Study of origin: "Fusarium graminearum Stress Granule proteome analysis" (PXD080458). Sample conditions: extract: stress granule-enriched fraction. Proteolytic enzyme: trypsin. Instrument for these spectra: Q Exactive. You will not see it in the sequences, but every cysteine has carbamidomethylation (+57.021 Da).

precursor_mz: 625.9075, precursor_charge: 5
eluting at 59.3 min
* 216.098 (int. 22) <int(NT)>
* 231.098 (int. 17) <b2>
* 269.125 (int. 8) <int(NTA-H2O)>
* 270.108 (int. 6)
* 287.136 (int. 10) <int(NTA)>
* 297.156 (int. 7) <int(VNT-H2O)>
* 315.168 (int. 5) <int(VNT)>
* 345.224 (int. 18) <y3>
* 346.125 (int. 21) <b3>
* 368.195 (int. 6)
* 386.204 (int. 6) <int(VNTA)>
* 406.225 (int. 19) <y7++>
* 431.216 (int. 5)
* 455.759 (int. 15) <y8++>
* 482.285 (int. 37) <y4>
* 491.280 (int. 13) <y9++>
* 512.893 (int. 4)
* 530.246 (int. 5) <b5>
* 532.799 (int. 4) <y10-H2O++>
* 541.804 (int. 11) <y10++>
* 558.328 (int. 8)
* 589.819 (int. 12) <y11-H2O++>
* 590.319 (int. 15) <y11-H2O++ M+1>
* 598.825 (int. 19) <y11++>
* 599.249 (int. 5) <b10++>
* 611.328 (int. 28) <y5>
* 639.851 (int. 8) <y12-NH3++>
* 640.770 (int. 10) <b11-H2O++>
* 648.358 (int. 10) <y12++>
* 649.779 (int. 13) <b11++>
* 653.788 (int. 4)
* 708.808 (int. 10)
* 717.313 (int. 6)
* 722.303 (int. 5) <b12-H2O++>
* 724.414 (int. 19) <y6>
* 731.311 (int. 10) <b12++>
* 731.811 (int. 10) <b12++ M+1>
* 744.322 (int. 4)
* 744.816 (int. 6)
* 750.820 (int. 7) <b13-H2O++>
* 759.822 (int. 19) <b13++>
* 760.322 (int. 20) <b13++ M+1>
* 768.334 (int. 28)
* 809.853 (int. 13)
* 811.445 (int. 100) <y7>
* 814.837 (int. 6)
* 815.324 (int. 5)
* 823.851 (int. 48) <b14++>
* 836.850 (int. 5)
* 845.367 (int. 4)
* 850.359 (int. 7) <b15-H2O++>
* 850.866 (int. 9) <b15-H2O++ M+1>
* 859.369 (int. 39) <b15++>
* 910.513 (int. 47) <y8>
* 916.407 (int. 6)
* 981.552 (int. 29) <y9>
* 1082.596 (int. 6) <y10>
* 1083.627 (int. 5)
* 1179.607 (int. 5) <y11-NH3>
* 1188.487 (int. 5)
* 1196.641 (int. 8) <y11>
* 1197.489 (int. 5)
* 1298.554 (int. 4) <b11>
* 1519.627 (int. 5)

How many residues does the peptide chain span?
28 residues.

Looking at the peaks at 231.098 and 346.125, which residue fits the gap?
A residue mass of 115.027, that of aspartate (D), matches the observed gap of 115.027.

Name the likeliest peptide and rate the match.
TEDIAMHFHDTYGQALVNTAVSLEHGIR
Estimated probability: 0.99

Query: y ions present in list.
y3, y4, y5, y6, y7, y8, y9, y10, y11 and y12.

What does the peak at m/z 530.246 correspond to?
That peak, m/z 530.246, is b5: the first 5 residues (TEDIA), charge 1+.

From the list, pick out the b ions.
b2, b3, b5, b10, b11, b12, b13, b14 and b15.

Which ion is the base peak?
m/z 811.445: y7, the last 7 residues (SLEHGIR), charge 1+.